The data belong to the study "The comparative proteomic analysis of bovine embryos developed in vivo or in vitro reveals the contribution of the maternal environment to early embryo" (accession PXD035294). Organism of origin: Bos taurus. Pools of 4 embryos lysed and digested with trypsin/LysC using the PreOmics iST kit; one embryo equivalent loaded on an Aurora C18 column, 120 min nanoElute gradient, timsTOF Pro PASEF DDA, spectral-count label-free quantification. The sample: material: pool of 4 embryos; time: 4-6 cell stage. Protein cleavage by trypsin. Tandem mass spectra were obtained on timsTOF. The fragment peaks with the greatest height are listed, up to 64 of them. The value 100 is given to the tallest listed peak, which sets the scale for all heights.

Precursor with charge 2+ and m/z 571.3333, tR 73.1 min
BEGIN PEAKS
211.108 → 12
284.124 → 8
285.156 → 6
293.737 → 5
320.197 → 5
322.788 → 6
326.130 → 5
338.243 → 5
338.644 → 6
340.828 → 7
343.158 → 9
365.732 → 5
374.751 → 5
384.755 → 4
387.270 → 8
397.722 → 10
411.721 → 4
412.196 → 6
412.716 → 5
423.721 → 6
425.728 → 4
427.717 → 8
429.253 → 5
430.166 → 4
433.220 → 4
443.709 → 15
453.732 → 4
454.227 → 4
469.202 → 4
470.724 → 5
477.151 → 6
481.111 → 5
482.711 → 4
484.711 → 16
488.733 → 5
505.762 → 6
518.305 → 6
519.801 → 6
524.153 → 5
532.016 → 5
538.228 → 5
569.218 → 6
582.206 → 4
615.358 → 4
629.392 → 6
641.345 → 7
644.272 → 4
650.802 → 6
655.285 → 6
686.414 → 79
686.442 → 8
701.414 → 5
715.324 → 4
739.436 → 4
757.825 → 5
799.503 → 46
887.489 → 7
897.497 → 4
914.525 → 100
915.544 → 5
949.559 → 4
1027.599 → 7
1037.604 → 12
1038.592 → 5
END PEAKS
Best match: NLDIGLELVR
ID confidence: very strong, 99%
PTMs: none; Calculated monoisotopic mass: 1140.6503 Da; Bond coverage: 6 of 9; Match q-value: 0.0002; From protein: Tudor and KH domain-containing protein (TDRKH, A0AAA9SM86); Position in protein: 496-505; Taxon: Bos taurus; Observed mass: 1140.652 Da
Fragment annotation:
914.525,y8
686.414,y6
799.503,y7
211.108,b2-NH3
343.158,b3
387.270,y3
1027.599,y9
629.392,y5
326.130,b3-NH3
897.497,y8-NH3